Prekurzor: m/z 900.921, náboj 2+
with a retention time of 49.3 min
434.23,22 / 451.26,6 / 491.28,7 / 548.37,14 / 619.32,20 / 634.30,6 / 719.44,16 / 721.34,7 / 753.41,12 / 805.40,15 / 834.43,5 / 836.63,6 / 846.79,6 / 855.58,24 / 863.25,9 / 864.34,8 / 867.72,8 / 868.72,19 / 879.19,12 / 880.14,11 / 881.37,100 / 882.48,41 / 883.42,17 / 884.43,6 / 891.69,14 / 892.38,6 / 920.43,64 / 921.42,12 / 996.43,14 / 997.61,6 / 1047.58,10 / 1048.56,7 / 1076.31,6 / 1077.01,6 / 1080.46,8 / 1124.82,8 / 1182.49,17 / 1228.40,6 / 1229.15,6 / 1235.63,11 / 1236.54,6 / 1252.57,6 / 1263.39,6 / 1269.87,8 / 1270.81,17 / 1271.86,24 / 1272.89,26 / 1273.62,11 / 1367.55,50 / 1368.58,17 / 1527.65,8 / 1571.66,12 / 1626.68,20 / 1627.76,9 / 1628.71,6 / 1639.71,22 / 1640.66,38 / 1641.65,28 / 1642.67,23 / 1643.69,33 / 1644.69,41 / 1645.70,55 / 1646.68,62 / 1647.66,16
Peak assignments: 434.23 [b1] | 491.28 [b2] | 619.32 [b3] | 634.30 [y5] | 721.34 [y6] | 805.40 [b4] | 881.37 [y7] | 882.48 [y7 iso1] | 920.43 [b5] | 921.42 [b5 iso1] | 996.43 [y8] | 997.61 [y8 iso1] | 1080.46 [b6] | 1182.49 [y9] | 1367.55 [y11] | 1368.58 [y11 iso1] | 1527.65 [b10] | 1626.68 [b11] | 1627.76 [b11 iso1]
Best match: [+304.2071]-EGQWDC[+57.0215]SSC[+57.0215]LVR
Confidence in the match: 0.99
Backbone bonds with an ion: 9 of 11
Precursor neutral mass: 1799.827 Da
Stretches of unproven order: S8-L10

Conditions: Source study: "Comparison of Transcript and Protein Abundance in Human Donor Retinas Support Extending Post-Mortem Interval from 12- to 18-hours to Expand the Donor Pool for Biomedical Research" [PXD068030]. Sample species: Homo sapiens. Sample conditions: material: retina (macular punch inferior to fovea); mixed in multiplex: post-mortem interval 12 h and 18 h, 7 donors; fraction: high pH fraction 20% acetonitrile. Peptides were produced with trypsin as the protease. The peptide ions were fragmented by CID; the mass spectrometer was Orbitrap Eclipse. The fragment scans are low resolution (about ±0.5 m/z).